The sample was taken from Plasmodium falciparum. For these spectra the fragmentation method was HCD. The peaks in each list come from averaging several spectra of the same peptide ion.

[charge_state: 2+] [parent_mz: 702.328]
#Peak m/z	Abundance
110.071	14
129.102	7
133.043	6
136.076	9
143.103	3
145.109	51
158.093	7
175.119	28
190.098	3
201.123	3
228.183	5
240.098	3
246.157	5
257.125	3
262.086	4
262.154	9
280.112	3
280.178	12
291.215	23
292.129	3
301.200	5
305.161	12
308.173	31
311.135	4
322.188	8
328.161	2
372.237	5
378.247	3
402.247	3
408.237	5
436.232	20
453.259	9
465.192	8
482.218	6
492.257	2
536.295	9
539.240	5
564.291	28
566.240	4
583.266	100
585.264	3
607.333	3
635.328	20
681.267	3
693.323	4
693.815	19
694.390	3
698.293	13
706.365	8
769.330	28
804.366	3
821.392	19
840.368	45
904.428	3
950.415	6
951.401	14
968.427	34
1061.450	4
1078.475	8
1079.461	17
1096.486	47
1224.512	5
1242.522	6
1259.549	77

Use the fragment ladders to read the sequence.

Precursor at m/z 702.328 and 2+, hence neutral mass 1402.641 Da.

With water plus a proton (19.018) as the starting point, the y ladder from the C-terminus reads:
y1 175.119: +156.101 = R
y2 322.188: +147.069 = F
y(n) 482.218: +160.030 = perhaps C + G (order unknown)
y(n) 583.266: +101.048 = T
y(n) 698.293: +115.027 = D
y(n) 769.330: +71.037 = A
y(n) 840.368: +71.038 = A
y(n) 968.427: +128.059 = Q
y(n) 1096.486: +128.059 = Q
The last y ion falls 307.16 short of MH+, which corresponds to Y with the terminal +144.10

b series from the N-terminal end, starting value H+ (1.007):
b1 308.173: +307.166 = Y with the terminal +144.10
b2 436.232: +128.059 = Q
b3 564.291: +128.059 = Q
b4 635.328: +71.037 = A
b5 706.365: +71.037 = A
b6 821.392: +115.027 = D

Result: [+144.1021]-YQQAADT(160.030 Da)FR, incomplete where a mass is shown.

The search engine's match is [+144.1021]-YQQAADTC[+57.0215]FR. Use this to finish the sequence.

- C[+57.0215]: calculated 160.031, observed 160.030
Calculated mass 1402.642 Da; observed 1402.641 Da.

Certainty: 99%
Peaks accounted for: 175.119 [y1], 322.188 [y2], 482.218 [y3], 583.266 [y4], 698.293 [y5], 769.330 [y6], 840.368 [y7], 968.427 [y8], 1096.486 [y9], 308.173 [b1], 436.232 [b2], 564.291 [b3], 635.328 [b4], 706.365 [b5], 821.392 [b6], 158.093 [y1-NH3], 305.161 [y2-NH3], 465.192 [y3-NH3], 566.240 [y4-NH3], 681.267 [y5-NH3], 950.415 [y8-H2O], 951.401 [y8-NH3], 1078.475 [y9-H2O], 1079.461 [y9-NH3], 804.366 [b6-NH3], 904.428 [b7-H2O], 280.178 [a1], 408.237 [a2], 536.295 [a3], 607.333 [a4], 693.323 [p-H2O^2], 693.815 [p-NH3^2], 257.125 [QQ internal], 262.086 [TC[+57.0215] internal], 328.161 [QQA internal], 133.043 [C(cam) immonium], 136.076 [Y immonium], 145.109 [cleaved tag]